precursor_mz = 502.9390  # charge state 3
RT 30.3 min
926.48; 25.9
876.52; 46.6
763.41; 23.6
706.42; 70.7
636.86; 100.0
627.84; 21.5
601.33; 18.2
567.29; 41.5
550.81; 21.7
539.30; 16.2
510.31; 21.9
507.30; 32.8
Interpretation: SFATSHGIPVYVTK (strong)
Modifications: none; Monoisotopic mass: 1505.7878 Da; Precursor error: +4.9 ppm; Matched intensity: 66%; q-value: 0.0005; Precursor neutral mass: 1505.795 Da
Fragment matches:
y6 706.42
y8 876.52
y9++ 507.30
y10++ 550.81
y11++ 601.33
y12++ 636.86

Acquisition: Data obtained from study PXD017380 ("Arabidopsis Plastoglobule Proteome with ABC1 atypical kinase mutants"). The analysed material came from Arabidopsis thaliana. Sample details: strain: Col-0; time: 2.5 weeks growth; medium: soil, 16 hour photoperiod. Cleavage enzyme: trypsin. Source instrument: Q Exactive.